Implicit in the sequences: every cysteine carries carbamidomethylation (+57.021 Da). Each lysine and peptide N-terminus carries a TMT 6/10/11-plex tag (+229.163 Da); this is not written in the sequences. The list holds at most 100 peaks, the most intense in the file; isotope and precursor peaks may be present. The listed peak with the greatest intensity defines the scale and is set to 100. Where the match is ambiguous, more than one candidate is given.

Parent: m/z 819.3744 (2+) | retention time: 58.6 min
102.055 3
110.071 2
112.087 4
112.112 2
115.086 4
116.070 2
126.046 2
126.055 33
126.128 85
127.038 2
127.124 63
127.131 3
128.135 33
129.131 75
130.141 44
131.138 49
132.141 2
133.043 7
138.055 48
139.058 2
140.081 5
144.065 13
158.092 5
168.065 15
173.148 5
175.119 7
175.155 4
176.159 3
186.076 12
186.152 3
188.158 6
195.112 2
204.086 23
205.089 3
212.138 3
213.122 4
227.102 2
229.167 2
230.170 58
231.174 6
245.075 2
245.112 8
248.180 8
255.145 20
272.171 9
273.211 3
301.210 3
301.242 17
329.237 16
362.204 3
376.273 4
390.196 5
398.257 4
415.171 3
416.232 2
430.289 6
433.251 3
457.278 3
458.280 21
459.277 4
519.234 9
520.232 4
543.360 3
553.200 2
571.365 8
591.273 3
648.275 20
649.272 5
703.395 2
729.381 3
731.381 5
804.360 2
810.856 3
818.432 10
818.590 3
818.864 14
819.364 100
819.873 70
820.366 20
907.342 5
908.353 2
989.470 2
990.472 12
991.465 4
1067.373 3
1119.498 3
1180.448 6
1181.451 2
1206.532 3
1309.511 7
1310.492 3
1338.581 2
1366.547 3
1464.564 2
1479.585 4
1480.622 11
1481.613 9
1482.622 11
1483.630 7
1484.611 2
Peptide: VELCSGDESCPR
Certainty: confident
Calculated mass: 1636.7388 Da; Bond coverage: 9 of 11; Source protein: WAP domain-containing protein (LOC102148710, A0A3Q2KWM2); Location: 122-133; Observed mass: 1636.734 Da; Specificity: one end was not made by the enzyme; Order taken from the database: S5-D7
Matched peaks:
mz,ion
175.12,y1
272.17,y2
519.23,y4
648.28,y5
907.34,y8
1067.37,y9
1309.51,y11
329.24,b1
458.28,b2
571.37,b3
990.47,b7
1206.53,b9
158.09,y1-NH3
255.15,y2-NH3
415.17,y3-NH3
301.24,a1
430.29,a2
810.86,precursor-NH3++
102.06,imm E
112.09,imm R-NH3
133.04,imm C(cam)
230.17,whole tag
126.13,reporter
127.12,reporter
127.13,reporter
128.14,reporter
129.13,reporter
130.14,reporter
131.14,reporter
132.14,reporter iso1
231.17,whole tag iso1
908.35,y8 iso1

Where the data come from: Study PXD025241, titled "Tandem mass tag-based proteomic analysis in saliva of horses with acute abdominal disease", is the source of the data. The specimen is from Equus caballus. Proteolysis was carried out with trypsin. Instrument = Q Exactive Plus.